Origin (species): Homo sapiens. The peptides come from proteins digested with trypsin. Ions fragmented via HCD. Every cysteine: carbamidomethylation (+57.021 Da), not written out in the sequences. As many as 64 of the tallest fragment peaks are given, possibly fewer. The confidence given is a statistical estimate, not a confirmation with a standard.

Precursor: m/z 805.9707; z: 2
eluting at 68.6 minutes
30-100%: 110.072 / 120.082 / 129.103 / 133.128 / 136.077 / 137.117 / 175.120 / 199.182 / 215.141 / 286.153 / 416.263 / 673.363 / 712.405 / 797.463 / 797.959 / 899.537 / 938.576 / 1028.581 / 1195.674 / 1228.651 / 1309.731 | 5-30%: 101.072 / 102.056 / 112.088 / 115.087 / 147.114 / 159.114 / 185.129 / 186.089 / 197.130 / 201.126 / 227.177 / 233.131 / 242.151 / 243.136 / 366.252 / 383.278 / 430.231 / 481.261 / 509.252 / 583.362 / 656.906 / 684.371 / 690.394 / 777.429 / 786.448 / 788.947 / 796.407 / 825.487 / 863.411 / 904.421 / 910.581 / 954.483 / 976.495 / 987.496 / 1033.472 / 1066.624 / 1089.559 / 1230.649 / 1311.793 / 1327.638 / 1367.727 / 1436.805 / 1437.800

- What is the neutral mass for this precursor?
  Taking the proton mass 1.00728 off the m/z and then multiplying by 2 gives 1609.927 Da.

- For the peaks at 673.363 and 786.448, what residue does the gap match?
  Observed 113.085, residue mass 113.084, matched to leucine or isoleucine (L/I).

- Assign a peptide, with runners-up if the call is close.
  * LLRAEELIQEIQR - 0.99

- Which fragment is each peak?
  101.072 = immonium Q, 102.056 = immonium E, 112.088 = immonium R-NH3, 175.120 = y1, 199.182 = a2, 215.141 = internal-EL-CO, 227.177 = b2, 242.151 = internal-IQ, 243.136 = internal-EL, 286.153 = y2-NH3, 366.252 = b3-NH3, 383.278 = b3, 416.263 = y3, 583.362 = b5, 673.363 = y5, 684.371 = y11-NH3++, 712.405 = b6, 786.448 = y6, 797.463 = prec-NH3++, 797.959 = prec-NH3++ isotope, 825.487 = b7, 899.537 = y7, 910.581 = a8, 938.576 = b8, 1028.581 = y8, 1066.624 = b9, 1195.674 = b10, 1228.651 = y10, 1367.727 = y11-NH3, 1436.805 = b12, 1437.800 = b12 isotope

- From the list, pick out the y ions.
  y1, y3, y5, y6, y7, y8 and y10.